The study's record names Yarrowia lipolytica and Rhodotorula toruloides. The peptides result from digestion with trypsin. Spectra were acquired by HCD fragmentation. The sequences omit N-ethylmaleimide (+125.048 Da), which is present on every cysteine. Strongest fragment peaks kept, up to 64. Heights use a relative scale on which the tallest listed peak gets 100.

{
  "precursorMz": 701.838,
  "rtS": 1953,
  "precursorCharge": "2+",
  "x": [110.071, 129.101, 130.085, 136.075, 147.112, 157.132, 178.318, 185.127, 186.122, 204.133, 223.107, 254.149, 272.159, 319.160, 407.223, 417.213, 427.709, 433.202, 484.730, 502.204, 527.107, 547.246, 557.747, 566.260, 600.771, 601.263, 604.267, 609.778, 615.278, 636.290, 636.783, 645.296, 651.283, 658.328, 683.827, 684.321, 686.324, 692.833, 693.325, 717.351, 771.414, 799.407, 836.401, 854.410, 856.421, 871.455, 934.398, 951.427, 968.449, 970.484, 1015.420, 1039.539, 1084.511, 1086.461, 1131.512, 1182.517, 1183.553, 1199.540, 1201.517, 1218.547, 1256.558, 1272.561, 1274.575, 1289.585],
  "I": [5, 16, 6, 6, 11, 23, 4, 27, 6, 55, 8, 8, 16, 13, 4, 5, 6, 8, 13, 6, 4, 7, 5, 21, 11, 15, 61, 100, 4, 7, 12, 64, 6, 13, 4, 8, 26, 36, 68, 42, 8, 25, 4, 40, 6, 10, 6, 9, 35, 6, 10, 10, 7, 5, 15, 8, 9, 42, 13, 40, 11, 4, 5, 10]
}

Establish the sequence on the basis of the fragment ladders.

Neutral mass 1401.661 Da (precursor m/z 701.838, 2+).

The y-ion series, read from the C-terminus, with a start of 19.018 (water plus a proton):
y1 147.112: +128.094 = K
y2 204.133: +57.021 = G
y3 319.160: +115.027 = D
y4 433.202: +114.042 = N
y5 547.246: +114.044 = N
y6 604.267: +57.021 = G
y7 717.351: +113.084 = L/I
y8 854.410: +137.059 = H
y9 968.449: +114.039 = N
y10 1131.512: +163.063 = Y
y11 1218.547: +87.035 = S
y12 1289.585: +71.038 = A
The last y ion falls 113.08 short of MH+, which corresponds to L/I

b ladder, read from the N-terminal end, beginning with a proton (1.007):
b2 185.127: +184.120 = possibly A + L/I (order not shown)
b3 272.159: +87.032 = S
b ion 686.324: +414.165 = a gap that this step does not resolve
b ion 799.407: +113.083 = L/I
b ion 856.421: +57.014 = G
b ion 1084.511: +228.090 = possibly M + P, or N + N (order not shown)
b ion 1199.540: +115.029 = D
b ion 1256.558: +57.018 = G
How far from the last b ion to MH+ minus water? 128.10 = K

The matched peptide is IASYNHLGNNDGK, calculated mass 1401.664 Da. The mass differences alone cannot distinguish L from I.

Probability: 0.99
Assignments: 609.778 [y11++], 693.325 [p-NH3++], 645.296 [y12++], 604.267 [y6+], 204.133 [y2+], 717.351 [y7+], 1199.540 [b11+], 854.410 [y8+], 1218.547 [y11+], 692.833 [p-H2O++], 968.449 [y9+], 185.127 [b2+], 686.324 [b6+], 799.407 [b7+], 157.132 [a2+], 566.260 [y10++], 272.159 [b3+], 129.101 [y1-H2O+], 1131.512 [y10+], 601.263 [y11-NH3++], 319.160 [y3+], 1201.517 [y11-NH3+], 658.328 [a6+], 484.730 [y9++], 636.783 [y12-NH3++], 1256.558 [b12+], 147.112 [y1+], 600.771 [y11-H2O++], 1289.585 [y12+], 951.427 [y9-NH3+], 1182.517 [b11-NH3+], 771.414 [a7+], 254.149 [b3-H2O+], 433.202 [y4+], 1084.511 [b10+], 547.246 [y5+], 636.290 [y12-H2O++], 856.421 [b8+], 130.085 [y1-NH3+], 186.122 [y2-H2O+], 502.204 [int(SYNH)], 136.075 [immonium Y], 427.709 [y8++], 417.213 [b4-H2O+], 110.071 [immonium H], 557.747 [y10-NH3++], 1272.561 [y12-NH3+], 836.401 [y8-H2O+]